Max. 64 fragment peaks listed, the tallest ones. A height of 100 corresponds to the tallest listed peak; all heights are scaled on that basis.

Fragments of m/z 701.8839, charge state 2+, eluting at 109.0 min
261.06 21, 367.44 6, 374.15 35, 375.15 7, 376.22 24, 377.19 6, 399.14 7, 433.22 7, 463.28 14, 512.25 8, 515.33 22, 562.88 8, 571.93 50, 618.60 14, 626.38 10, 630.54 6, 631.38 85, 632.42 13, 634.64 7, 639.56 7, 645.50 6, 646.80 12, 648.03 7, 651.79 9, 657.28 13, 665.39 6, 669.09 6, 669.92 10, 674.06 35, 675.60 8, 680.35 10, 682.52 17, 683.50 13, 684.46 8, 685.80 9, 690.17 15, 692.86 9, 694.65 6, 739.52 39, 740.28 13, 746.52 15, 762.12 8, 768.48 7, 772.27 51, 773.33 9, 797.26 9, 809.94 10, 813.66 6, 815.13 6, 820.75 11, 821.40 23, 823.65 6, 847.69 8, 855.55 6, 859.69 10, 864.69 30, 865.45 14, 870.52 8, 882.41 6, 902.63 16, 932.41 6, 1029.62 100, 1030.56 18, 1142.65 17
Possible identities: {"IM[Oxidation]LPWDPTGK[TMT6plex]": 0.99}
Modifications: oxidation on M2 and a TMT 6/10/11-plex tag on K10
Calculated mass: 1401.7529 Da
Matched intensity: 52%
Cleavages seen: 8 of 9
Residues whose order the peaks leave open: P7-T8
Peak annotations: 376.22 (y1), 433.22 (y2), 631.38 (y4), 746.52 (y5), 932.41 (y6), 1029.62 (y7), 515.33 (y7^2+), 1142.65 (y8), 571.93 (y8^2+), 645.50 (y9^2+), 261.06 (b2), 374.15 (b3), 657.28 (b5), 772.27 (b6), 562.88 (y8-H2O^2+), 692.86 (prec-H2O^2+), 375.15 (b3 isotope), 377.19 (y1 isotope), 632.42 (y4 isotope), 773.33 (b6 isotope), 1030.56 (y7 isotope)

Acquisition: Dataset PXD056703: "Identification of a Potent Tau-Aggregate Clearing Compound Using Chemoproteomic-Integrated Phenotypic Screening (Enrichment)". The biological material was derived from Homo sapiens. The sample was digested using trypsin. Mass spectrometer Orbitrap Fusion Lumos, fragmentation CID. Fragment masses are of low resolution, good to about 0.5 m/z.